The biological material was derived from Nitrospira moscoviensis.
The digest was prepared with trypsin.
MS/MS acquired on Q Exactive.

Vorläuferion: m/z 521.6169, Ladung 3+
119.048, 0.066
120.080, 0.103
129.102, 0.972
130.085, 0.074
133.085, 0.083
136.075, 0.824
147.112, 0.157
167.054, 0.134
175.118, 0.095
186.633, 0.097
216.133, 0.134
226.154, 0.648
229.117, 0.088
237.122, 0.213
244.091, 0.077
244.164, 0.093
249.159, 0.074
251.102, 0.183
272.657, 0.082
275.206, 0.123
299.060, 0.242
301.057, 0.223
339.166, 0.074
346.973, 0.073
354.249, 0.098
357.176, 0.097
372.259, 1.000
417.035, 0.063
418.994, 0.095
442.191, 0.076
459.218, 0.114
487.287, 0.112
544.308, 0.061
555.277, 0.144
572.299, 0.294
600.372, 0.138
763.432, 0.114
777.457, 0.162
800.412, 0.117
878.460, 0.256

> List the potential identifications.
SKENLLDYLDPKK - confident

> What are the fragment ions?
147.112 y1 +K; 275.206 y2 +K; 372.259 y3 +P; 186.633 y3²⁺; 487.287 y4 +D; 600.372 y5 +L; 763.432 y6 +Y; 878.460 y7 +D; 216.133 b2 +SK; 459.218 b4 +EN; 572.299 b5 +L; 800.412 b7 +LD; 129.102 y1-H2O; 130.085 y1-NH3; 354.249 y3-H2O; 544.308 y9-NH3²⁺; 442.191 b4-NH3; 555.277 b5-NH3; 226.154 int(PK); 229.117 int(LD); 244.091 int(EN); 339.166 int(ENL-H2O); 357.176 int(ENL); 136.075 imm(Y)

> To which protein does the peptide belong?
Thiazole synthase (thiG, A0A0K2GH65), residues 55 to 67.

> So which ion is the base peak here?
The peak at m/z 372.259 is the ion y3, which here means the last 3 residues (PKK), charge 1+.